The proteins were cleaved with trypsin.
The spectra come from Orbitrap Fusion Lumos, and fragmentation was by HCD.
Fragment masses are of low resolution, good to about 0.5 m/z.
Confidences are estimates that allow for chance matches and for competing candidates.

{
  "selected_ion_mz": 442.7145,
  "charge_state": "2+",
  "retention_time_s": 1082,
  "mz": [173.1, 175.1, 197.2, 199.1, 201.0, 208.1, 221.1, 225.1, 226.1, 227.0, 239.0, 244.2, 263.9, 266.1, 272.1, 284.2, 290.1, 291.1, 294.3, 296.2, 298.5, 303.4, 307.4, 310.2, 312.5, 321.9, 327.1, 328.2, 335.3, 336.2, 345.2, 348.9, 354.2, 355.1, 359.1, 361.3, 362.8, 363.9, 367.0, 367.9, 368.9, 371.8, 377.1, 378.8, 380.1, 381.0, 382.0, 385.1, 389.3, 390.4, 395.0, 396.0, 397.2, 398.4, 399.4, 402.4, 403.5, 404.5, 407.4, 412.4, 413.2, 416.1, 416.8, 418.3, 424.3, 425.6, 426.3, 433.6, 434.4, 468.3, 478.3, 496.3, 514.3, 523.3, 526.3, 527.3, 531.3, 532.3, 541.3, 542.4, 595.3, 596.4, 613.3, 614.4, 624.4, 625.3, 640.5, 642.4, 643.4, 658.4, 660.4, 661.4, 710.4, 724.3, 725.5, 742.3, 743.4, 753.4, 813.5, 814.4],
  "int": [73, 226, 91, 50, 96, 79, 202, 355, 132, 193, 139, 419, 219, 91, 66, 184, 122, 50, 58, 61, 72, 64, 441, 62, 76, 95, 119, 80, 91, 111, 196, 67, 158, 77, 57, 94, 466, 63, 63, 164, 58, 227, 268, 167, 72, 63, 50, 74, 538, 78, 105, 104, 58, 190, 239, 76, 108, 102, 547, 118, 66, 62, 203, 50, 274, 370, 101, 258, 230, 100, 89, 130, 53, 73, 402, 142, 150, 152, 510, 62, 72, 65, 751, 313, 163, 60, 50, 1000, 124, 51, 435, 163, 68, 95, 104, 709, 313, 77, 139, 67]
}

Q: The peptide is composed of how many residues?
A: Residue count: 8.

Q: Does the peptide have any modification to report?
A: No, none to report.

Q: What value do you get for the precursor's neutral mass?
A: Take the m/z, subtract 1.00728, multiply what remains by 2, and you get 883.414 Da.

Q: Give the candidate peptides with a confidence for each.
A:
#1 AAESHVDR | 99%

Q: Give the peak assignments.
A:
* 175.1 = y1
* 244.2 = a3
* 263.9 = y4^2+
* 290.1 = y2
* 307.4 = y5^2+
* 359.1 = b4
* 371.8 = y6^2+
* 389.3 = y3
* 390.4 = y3 iso1
* 407.4 = y7^2+
* 478.3 = b5-H2O
* 496.3 = b5
* 526.3 = y4
* 527.3 = y4 iso1
* 613.3 = y5
* 614.4 = y5 iso1
* 710.4 = b7
* 724.3 = y6-H2O
* 742.3 = y6
* 743.4 = y6 iso1
* 813.5 = y7
* 814.4 = y7 iso1

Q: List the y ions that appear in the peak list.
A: y1, y2, y3, y4, y5, y6 and y7.

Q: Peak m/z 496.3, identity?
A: m/z 496.3 is labelled b5, which refers to the first 5 residues (AAESH), charge 1+.

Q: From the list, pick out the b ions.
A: b4, b5 and b7.

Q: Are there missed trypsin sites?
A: No missed sites.